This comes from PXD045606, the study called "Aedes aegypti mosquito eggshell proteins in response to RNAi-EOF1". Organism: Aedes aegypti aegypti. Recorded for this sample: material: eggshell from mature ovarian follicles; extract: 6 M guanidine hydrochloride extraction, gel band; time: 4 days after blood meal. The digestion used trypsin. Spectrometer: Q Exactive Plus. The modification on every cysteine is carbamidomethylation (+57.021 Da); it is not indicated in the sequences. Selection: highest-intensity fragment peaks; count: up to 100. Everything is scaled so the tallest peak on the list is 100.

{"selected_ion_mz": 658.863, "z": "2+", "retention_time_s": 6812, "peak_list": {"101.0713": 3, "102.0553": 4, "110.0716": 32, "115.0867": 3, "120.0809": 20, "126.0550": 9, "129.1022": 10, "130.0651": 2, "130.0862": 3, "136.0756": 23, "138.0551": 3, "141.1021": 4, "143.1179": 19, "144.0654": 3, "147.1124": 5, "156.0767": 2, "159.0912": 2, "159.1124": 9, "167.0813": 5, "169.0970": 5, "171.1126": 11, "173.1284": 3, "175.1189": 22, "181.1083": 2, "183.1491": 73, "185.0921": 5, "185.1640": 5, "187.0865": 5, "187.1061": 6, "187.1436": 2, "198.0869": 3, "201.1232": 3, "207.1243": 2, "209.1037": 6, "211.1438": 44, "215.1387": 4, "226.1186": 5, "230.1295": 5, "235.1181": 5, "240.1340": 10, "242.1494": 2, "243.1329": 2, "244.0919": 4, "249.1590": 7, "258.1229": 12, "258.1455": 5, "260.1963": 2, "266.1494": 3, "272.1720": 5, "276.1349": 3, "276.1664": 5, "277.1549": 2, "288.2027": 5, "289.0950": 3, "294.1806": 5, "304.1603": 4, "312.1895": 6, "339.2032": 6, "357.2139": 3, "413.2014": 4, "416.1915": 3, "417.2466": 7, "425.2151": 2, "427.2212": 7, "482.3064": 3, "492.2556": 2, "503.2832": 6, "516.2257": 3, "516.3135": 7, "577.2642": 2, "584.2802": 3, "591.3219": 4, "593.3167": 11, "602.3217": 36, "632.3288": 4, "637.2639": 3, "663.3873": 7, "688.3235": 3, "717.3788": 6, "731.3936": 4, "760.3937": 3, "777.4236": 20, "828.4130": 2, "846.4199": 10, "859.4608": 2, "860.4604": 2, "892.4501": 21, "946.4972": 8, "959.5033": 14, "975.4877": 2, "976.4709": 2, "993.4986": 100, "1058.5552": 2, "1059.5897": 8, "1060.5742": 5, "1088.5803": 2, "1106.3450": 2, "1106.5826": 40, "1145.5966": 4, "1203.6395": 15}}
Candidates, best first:
1. IPITDNFVIER [very strong, 99%]
Modifications: none | Chemical formula: C60H97N15O18 | Theoretical neutral mass: 1315.7136 Da | Matched intensity: 54% | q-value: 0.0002 | Protein: Large ribosomal subunit protein uL30 (AaeL_AAEL012585, Q0IEA4) | Protein positions: 181-191 | Protein's organism: Aedes aegypti | Observed mass: 1315.711 Da | Residues whose order the peaks leave open: none
Fragment assignments:
- 993.4986: y(8)
- 183.1491: a(2)
- 211.1438: b(2)
- 1106.5826: y(9)
- 602.3217: y(10) 2+
- 175.1189: y(1)
- 892.4501: y(7)
- 120.0809: Imm-F
- 777.4236: y(6)
- 1203.6395: y(10)
- 593.3167: y(10)-H2O 2+
- 516.3135: y(4)
- 663.3873: y(5)
- 427.2212: int. PITD
- 417.2466: y(3)
- 312.1895: int. PIT
- 294.1806: int. PIT-H2O
- 304.1603: y(2)
- 215.1387: int. IT
- 102.0553: Imm-E
- 760.3937: y(6)-NH3
- 243.1329: int. IE
- 1088.5803: y(9)-H2O
- 975.4877: y(8)-H2O
- 976.4709: y(8)-NH3
- 187.1436: int. IT-CO